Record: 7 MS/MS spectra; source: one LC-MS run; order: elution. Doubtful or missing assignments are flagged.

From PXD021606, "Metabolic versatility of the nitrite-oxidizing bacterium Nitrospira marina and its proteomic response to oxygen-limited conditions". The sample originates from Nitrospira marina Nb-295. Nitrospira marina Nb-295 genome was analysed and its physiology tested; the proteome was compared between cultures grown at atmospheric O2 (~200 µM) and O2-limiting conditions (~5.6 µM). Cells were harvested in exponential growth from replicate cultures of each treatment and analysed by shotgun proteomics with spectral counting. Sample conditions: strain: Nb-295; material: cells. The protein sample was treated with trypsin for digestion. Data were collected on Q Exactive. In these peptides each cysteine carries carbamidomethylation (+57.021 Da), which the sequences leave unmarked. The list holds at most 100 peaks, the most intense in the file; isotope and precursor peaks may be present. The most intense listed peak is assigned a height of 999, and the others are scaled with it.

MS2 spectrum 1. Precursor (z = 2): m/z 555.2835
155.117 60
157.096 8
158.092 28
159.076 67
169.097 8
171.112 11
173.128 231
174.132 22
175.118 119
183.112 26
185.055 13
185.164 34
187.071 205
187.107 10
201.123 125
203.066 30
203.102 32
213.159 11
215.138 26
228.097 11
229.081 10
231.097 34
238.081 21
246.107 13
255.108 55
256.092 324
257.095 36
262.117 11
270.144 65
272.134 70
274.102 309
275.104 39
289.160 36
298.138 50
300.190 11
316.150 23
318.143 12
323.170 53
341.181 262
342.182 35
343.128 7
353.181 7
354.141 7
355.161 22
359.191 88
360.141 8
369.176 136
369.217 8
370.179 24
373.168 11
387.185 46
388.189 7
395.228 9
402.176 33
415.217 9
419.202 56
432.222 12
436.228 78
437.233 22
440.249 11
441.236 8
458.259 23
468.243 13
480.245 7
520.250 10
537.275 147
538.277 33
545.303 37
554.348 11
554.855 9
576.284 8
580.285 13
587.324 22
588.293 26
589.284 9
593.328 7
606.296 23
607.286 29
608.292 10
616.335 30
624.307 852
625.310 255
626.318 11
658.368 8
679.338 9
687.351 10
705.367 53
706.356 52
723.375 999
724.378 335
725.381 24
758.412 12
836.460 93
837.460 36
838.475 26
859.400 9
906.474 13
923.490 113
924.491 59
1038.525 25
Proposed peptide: unidentified

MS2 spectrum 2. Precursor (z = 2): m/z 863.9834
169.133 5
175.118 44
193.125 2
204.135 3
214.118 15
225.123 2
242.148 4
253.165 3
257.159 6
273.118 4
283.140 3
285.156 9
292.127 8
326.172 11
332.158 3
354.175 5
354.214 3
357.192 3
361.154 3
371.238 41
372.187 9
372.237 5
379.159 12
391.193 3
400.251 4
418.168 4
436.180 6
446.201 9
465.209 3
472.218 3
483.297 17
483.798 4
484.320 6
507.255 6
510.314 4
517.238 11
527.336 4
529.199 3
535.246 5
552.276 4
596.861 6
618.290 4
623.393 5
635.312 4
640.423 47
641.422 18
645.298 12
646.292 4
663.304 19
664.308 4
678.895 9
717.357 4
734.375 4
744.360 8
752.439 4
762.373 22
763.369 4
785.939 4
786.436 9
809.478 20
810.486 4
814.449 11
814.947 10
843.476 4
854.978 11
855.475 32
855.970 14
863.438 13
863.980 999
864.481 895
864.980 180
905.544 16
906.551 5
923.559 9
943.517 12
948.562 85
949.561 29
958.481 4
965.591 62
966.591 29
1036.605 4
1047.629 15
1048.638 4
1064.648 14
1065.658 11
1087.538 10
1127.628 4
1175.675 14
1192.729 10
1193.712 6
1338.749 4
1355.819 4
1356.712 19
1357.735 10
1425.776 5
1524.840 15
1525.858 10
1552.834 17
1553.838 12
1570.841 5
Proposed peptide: unknown

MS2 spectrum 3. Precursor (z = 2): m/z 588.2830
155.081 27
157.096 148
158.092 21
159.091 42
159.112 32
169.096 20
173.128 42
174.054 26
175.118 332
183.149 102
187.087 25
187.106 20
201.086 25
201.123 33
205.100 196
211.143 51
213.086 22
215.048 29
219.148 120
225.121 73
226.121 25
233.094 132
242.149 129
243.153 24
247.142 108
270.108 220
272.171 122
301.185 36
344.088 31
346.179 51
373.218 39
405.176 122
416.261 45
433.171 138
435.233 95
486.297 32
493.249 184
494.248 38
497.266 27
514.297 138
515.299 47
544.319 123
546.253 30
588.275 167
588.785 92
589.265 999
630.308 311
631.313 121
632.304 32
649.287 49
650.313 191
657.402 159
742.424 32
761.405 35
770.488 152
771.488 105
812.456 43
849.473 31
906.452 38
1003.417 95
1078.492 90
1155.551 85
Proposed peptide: PGDYIHFNGR (prob. 99%)
Fragment ions: 155.08: b_2 | 158.09: y_1-NH3 | 175.12: y_1 | 270.11: b_3 | 346.18: y_3 | 405.18: a_4 | 433.17: b_4 | 493.25: y_4 | 494.25: y_4 isotope | 546.25: b_5 | 630.31: y_5 | 631.31: y_5 isotope | 906.45: y_7 | 1078.49: y_9

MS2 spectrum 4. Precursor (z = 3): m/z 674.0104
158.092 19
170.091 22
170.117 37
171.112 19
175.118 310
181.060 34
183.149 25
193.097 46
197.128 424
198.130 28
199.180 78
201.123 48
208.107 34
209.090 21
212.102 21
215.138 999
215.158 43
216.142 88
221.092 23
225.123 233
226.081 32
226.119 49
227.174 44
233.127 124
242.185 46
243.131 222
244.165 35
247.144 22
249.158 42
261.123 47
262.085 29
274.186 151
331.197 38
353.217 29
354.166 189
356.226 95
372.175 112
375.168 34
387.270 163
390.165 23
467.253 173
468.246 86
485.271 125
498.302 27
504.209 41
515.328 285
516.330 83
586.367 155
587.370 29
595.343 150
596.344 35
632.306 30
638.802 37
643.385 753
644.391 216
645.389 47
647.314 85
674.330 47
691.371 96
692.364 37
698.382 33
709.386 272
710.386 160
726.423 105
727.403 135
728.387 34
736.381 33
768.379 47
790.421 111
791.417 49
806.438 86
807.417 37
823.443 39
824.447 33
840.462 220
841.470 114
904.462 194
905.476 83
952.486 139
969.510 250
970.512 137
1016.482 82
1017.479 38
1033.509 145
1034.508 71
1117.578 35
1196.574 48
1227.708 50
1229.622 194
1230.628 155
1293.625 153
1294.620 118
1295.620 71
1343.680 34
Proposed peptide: E[+14.0157]VELKNPYENM[+15.9949]GAQLVR (prob. 85%); alternatively something unlisted (prob. 15%)
Fragment ions: 158.09: y_1-NH3 | 175.12: y_1 | 212.10: internal NP | 215.14: a_2 | 216.14: a_2 isotope | 225.12: b_2-H2O | 233.13: internal PY-CO | 242.19: internal LK | 243.13: b_2 | 261.12: internal PY | 262.09: internal NM[+15.9949] | 274.19: y_2 | 354.17: b_3-H2O | 356.23: internal LKN | 372.18: b_3 | 387.27: y_3 | 390.17: internal PYE | 467.25: b_4-H2O | 485.27: internal ELKN | 498.30: y_4-NH3 | 504.21: internal NPYE | 515.33: y_4 | 516.33: y_4 isotope | 586.37: y_5 | 587.37: y_5 isotope | 595.34: b_5-H2O | 596.34: b_5-H2O isotope | 638.80: y_11-NH3^2+ | 643.39: y_6 | 644.39: y_6 isotope | 645.39: y_6 2nd isotope | 647.31: y_11^2+ | 709.39: b_6-H2O | 710.39: b_6-H2O isotope | 726.42: y_7-CH4SO | 727.40: b_6 | 736.38: y_13-CH4SO^2+ | 768.38: y_13^2+ | 790.42: y_7 | 791.42: y_7 isotope | 806.44: b_7-H2O | 807.42: b_7-NH3 | 840.46: y_8-CH4SO | 841.47: y_8-CH4SO isotope | 904.46: y_8 | 969.51: b_8-H2O | 970.51: b_8-H2O isotope | 1016.48: y_9-NH3 | 1017.48: y_9-NH3 isotope | 1033.51: y_9 | 1034.51: y_9 isotope | 1196.57: y_10 | 1229.62: y_11-CH4SO | 1230.63: y_11-CH4SO isotope | 1293.63: y_11 | 1294.62: y_11 isotope | 1295.62: y_11 2nd isotope

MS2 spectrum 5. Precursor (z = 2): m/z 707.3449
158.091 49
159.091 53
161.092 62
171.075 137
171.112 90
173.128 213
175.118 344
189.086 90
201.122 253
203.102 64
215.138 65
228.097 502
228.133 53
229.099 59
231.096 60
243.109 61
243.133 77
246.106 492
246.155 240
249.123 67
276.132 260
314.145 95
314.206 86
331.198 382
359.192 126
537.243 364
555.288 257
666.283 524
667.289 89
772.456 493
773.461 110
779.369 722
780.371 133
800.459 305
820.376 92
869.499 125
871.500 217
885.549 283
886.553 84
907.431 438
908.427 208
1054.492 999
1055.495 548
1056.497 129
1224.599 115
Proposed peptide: TTGVFQLESSGMR with an M+1 precursor (prob. 99%)
Fragment ions: 158.09: y_1-NH3 | 175.12: y_1 | 203.10: b_2 | 215.14: internal LE-CO | 243.13: internal LE | 276.13: internal FQ | 331.20: a_4 | 359.19: b_4 | 537.24: y_5 | 666.28: y_6 | 667.29: y_6 isotope | 779.37: y_7 | 780.37: y_7 isotope | 907.43: y_8 | 908.43: y_8 isotope | 1054.49: y_9 | 1055.50: y_9 isotope | 1056.50: y_9 2nd isotope

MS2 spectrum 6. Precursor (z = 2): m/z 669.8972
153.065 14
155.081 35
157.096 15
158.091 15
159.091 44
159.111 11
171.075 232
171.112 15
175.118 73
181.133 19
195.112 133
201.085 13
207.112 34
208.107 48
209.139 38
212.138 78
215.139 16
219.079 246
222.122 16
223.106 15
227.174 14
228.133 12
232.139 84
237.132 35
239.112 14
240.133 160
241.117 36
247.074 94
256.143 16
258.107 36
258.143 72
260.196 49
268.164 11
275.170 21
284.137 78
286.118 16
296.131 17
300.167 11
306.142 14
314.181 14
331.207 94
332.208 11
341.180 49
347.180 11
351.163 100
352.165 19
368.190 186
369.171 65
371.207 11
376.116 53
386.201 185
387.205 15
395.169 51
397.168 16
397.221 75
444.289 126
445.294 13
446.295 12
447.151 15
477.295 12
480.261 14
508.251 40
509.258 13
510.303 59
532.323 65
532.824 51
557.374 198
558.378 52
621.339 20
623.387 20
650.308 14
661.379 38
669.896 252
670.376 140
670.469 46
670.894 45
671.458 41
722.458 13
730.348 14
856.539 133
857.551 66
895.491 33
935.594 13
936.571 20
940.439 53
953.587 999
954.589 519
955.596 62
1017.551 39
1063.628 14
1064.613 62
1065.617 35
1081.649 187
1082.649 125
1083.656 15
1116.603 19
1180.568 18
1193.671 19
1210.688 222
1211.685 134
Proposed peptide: unassigned

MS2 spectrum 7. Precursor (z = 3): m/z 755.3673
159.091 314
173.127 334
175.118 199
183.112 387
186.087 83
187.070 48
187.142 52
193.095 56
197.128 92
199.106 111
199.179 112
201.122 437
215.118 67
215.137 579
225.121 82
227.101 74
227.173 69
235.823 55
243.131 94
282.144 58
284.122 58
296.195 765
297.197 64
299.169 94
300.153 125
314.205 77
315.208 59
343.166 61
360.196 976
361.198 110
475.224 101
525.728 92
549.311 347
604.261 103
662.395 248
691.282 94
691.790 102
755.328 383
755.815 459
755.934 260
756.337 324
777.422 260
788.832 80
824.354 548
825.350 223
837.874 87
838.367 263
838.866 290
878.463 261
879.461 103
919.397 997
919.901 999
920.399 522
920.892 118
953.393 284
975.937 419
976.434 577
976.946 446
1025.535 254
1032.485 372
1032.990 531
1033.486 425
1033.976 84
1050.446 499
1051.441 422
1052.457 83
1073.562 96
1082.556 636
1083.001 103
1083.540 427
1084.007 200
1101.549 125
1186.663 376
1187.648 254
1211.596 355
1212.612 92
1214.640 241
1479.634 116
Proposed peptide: no confident match